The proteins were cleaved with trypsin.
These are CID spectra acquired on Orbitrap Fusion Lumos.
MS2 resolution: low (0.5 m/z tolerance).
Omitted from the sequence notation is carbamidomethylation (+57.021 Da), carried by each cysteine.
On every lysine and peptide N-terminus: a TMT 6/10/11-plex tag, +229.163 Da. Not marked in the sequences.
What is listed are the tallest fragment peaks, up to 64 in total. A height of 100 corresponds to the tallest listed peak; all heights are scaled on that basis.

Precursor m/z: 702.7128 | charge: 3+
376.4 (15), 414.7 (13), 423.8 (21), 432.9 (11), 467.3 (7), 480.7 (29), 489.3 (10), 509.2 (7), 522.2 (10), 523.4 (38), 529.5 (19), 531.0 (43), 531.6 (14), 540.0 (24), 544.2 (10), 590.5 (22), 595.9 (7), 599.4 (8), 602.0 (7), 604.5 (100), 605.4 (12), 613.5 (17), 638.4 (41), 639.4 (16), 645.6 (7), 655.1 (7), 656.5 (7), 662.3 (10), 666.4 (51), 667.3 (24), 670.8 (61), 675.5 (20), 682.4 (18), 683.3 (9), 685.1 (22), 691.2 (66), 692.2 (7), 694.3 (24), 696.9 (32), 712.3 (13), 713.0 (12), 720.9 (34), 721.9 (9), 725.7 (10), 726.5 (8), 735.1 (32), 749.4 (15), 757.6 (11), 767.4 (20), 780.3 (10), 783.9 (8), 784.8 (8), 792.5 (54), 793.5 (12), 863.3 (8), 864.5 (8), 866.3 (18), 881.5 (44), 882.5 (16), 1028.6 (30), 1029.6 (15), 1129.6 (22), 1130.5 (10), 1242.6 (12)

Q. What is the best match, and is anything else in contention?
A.
  IADHPTLTFNEDFK	confident, 99%

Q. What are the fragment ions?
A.
m/z 376.4: y1
m/z 432.9: b6++
m/z 489.3: b7++
m/z 523.4: y2
m/z 529.5: b3
m/z 531.0: b8-H2O++
m/z 540.0: b8++
m/z 604.5: b9-H2O++
m/z 613.5: b9++
m/z 638.4: y3
m/z 639.4: y3 M+1
m/z 666.4: b4
m/z 667.3: b4 M+1
m/z 670.8: b10++
m/z 696.9: precursor-H2O+++
m/z 720.9: y10++
m/z 735.1: b11++
m/z 749.4: y4-H2O
m/z 767.4: y4
m/z 792.5: b12++
m/z 863.3: y5-H2O
m/z 866.3: b13++
m/z 881.5: y5
m/z 1028.6: y6
m/z 1029.6: y6 M+1
m/z 1129.6: y7
m/z 1130.5: y7 M+1
m/z 1242.6: y8

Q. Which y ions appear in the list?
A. y1, y2, y3, y4, y5, y6, y7, y8 and y10.

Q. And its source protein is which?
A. Sorting nexin-7 (SNX7, Q9UNH6), residues 128 to 141.

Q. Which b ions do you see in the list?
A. b3, b4, b6, b7, b8, b9, b10, b11, b12 and b13.